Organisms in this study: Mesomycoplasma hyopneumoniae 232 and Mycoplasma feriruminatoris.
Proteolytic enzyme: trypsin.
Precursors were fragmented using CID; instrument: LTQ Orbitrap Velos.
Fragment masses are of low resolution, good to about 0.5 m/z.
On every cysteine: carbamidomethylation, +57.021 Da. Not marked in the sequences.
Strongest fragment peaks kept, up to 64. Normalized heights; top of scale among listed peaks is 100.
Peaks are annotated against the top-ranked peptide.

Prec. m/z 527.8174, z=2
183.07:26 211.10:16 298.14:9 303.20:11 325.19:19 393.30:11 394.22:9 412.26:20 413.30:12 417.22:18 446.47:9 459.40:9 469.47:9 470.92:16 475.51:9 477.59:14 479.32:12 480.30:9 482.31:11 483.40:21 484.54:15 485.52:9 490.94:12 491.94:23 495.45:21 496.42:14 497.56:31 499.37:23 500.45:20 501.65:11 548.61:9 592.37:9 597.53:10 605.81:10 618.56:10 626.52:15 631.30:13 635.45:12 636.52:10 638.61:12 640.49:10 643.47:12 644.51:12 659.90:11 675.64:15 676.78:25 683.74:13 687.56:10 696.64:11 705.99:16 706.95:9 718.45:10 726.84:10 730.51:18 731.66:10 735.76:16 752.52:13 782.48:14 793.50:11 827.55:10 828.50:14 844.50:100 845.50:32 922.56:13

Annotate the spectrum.
303.20 = y3 +VGK; 417.22 = y4 +N; 643.47 = y6 +II; 730.51 = y7 +S; 844.50 = y8 +N; 479.32 = y9 2+ +I; 211.10 = b2 +PI; 325.19 = b3 +N; 412.26 = b4 +S; 752.52 = b7 +IIN; 183.07 = a2; 731.66 = y7 isotope; 845.50 = y8 isotope

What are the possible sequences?
PINSIINVGK 99%

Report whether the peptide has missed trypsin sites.
No missed cleavages.

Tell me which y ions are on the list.
y3, y4, y6, y7, y8 and y9.

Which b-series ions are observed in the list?
b2, b3, b4 and b7.